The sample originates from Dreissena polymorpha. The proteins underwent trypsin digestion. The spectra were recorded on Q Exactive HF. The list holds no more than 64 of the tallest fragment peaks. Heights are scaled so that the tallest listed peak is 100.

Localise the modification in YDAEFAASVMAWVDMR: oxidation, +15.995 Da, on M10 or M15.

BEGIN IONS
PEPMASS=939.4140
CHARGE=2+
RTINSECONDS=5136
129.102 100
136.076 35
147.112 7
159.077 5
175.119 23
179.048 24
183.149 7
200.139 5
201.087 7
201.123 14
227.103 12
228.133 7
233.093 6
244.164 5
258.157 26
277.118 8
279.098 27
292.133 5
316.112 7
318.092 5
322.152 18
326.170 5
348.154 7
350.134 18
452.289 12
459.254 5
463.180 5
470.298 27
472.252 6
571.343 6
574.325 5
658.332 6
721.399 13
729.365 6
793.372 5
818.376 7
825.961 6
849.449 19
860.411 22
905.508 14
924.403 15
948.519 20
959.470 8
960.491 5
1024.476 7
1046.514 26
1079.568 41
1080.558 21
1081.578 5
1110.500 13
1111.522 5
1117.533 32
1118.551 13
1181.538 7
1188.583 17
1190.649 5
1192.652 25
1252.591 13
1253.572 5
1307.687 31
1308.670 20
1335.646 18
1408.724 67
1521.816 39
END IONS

So it is M15: YDAEFAASVMAWVDM[Oxidation]R. Judged by y2 at 322.152 and y6 at 793.372, the fit is to M15 and not to M10.

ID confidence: firm, 99%
Peaks accounted for:
| m/z | ion |
|---|---|
| 136.076 | imm. Y |
| 175.119 | y1 |
| 258.157 | y2-CH4SO |
| 279.098 | b2 |
| 322.152 | y2 |
| 350.134 | b3 |
| 472.252 | y4-CH4SO |
| 658.332 | y5-CH4SO |
| 729.365 | y6-CH4SO |
| 793.372 | y6 |
| 860.411 | y7-CH4SO |
| 924.403 | y7 |
| 959.470 | y8-CH4SO |
| 1110.500 | y9 |
| 1181.538 | y10 |
| 1188.583 | y11-CH4SO |
| 1252.591 | y11 |
| 1335.646 | y12-CH4SO |
Likely also present: DLKLTDIMVQFQALSR, charge 2, m/z 939.51; its peaks: b4 470.298, b5 571.343, y6 721.399, y8 948.519, y9 1079.568, y10 1192.652, y12 1408.724, y13 1521.816